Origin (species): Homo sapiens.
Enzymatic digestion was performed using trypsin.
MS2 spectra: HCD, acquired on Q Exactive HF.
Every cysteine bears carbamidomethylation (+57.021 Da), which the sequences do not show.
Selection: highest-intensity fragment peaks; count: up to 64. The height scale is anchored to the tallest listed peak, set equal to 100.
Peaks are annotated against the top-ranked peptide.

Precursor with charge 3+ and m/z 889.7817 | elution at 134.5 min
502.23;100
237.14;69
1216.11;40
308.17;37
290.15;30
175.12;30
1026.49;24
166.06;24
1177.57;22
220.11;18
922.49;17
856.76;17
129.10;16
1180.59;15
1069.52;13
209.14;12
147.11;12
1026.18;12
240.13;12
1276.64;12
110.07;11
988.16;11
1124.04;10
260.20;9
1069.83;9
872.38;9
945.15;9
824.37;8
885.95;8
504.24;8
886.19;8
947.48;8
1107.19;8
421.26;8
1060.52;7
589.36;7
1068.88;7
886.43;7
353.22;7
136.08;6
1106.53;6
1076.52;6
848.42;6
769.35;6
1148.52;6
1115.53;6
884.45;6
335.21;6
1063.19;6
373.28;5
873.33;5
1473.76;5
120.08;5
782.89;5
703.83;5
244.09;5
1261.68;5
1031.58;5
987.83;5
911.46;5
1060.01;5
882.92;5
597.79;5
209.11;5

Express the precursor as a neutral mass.
In daltons, 2666.323, from (m/z − 1.00728) × 3.

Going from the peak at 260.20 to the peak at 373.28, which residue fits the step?
Gap 113.08: leucine or isoleucine (L/I), residue mass 113.08.

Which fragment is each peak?
147.11: y1, 260.20: y2, 373.28: y3, 589.36: y5, 1031.58: y9, 1261.68: y11, 1473.76: y13, 922.49: y16^2+, 1060.01: y18^2+, 1124.04: y19^2+, 1180.59: y20^2+, 1216.11: y21^2+, 856.76: y22^3+, 237.14: b2, 308.17: b3, 421.26: b4, 824.37: b7, 597.79: b10^2+, 703.83: b12^2+, 769.35: b13^2+, 882.92: b15^2+, 129.10: y1-18, 1115.53: y19-17^2+, 209.14: a2, 110.07: imm H, 1060.52: y18^2+ isotope

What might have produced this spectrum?
VHAIQCDVRDPDMVQNTVSELIK
Match confidence: very high, 99%